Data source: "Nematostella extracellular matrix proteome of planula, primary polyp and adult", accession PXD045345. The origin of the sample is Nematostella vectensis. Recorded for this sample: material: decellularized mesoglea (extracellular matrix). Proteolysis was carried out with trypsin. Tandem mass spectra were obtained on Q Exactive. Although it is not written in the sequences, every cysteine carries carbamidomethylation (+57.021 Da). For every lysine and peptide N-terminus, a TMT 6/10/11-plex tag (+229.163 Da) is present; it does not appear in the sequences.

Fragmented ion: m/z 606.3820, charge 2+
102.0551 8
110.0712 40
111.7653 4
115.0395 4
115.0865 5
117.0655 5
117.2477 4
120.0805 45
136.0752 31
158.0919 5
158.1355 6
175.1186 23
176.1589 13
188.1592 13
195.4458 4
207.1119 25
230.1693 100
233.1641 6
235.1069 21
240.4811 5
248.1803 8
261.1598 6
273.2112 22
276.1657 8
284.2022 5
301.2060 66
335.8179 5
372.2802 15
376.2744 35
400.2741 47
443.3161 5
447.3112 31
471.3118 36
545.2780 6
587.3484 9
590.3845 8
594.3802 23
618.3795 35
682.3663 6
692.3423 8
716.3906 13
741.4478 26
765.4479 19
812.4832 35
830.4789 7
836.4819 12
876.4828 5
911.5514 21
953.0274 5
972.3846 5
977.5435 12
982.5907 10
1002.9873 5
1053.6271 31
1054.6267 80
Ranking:
#1 AVAFFAK (very strong)
Modifications: only the fixed ones
Molecular formula: C54[13C]8H96N10[15N]2O12
Monoisotopic mass: 1210.7480 Da
Mass error: +1.2 ppm
Explained intensity: 56%
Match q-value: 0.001
Organism: Nematostella vectensis
Observed mass: 1210.749 Da
Ion assignments:
  230.17 tag ion
  301.21 b1
  400.27 b2
  120.08 imm(F)
  471.31 b3
  812.48 y5
  376.27 y1
  618.38 b4
  447.31 y2
  741.45 y4
  594.38 y3
  273.21 a1
  911.55 y6
  765.45 b5
  372.28 a2
  836.48 b6
  590.38 a4
  443.32 a3